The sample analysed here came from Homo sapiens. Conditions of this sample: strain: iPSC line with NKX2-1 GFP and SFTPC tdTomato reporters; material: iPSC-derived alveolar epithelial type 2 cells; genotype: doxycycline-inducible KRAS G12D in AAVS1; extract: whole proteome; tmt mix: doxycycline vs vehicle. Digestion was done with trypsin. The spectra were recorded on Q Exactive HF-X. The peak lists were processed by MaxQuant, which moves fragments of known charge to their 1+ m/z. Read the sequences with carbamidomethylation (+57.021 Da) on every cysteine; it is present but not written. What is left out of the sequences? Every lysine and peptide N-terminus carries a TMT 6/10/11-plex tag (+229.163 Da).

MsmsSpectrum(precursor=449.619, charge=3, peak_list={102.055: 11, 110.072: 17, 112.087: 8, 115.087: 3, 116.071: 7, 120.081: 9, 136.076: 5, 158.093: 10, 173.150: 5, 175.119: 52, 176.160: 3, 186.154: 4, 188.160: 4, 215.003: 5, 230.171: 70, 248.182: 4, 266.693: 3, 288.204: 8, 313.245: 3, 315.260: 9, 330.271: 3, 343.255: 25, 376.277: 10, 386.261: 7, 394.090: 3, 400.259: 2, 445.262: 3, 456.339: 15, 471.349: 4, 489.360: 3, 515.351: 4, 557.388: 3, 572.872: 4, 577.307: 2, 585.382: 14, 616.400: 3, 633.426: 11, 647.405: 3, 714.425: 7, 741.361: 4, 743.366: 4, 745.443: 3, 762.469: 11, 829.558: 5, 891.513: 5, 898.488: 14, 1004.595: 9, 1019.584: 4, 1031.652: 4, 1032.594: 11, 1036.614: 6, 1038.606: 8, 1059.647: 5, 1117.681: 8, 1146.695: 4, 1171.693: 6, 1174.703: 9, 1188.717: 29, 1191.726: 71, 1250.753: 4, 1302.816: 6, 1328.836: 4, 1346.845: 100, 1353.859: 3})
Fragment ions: 175.119 y1, 266.693 y2++, 633.426 y3, 762.469 y4, 891.513 y5, 1004.595 y6, 343.255 b1, 456.339 b2, 585.382 b3, 714.425 b4, 158.093 y1-NH3, 515.351 y2-NH3, 616.400 y3-NH3, 745.443 y4-NH3, 315.260 a1, 557.388 a3, 1346.845 parent, 102.055 Imm-E, 112.087 Imm-R-NH3, 230.171 cleaved tag
Best hit: LIEETKR - 0.70 / LLEETKR - 0.15 / ILEETKR - 0.15
Measured neutral mass: 1345.835 Da